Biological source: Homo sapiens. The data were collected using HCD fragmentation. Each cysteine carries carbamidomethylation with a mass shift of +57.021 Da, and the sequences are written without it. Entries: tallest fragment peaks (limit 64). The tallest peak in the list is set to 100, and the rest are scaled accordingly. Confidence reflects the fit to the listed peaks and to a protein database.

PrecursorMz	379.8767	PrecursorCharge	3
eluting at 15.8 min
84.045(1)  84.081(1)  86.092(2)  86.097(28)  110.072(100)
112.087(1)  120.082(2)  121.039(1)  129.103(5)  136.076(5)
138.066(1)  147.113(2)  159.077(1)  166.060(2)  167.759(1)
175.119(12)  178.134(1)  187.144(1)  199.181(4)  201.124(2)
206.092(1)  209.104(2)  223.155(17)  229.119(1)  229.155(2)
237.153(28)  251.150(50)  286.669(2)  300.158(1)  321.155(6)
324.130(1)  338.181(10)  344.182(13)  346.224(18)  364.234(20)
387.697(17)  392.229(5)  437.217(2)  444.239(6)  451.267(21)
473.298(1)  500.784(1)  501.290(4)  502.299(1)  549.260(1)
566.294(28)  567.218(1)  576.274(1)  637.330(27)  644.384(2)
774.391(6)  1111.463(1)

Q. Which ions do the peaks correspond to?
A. 175.119 = y1, 338.181 = y2, 451.267 = y3, 566.294 = y4, 637.330 = y5, 774.391 = y6, 387.697 = y6²⁺, 444.239 = y7²⁺, 500.784 = y8²⁺, 251.150 = b2, 364.234 = b3, 501.290 = b4, 286.669 = b5²⁺, 344.182 = b6²⁺, 321.155 = y2-NH3, 346.224 = b3-H2O, 223.155 = a2, 473.298 = a4, 201.124 = internal-DI-CO, 209.104 = internal-HA, 229.119 = internal-DI, 300.158 = internal-ADI, 324.130 = internal-HAD, 437.217 = internal-IHAD, 86.097 = imm(L/I), 110.072 = imm(H), 112.087 = imm(R-NH3), 136.076 = imm(Y)

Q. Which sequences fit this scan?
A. HIIHADIYR (prob. 99%)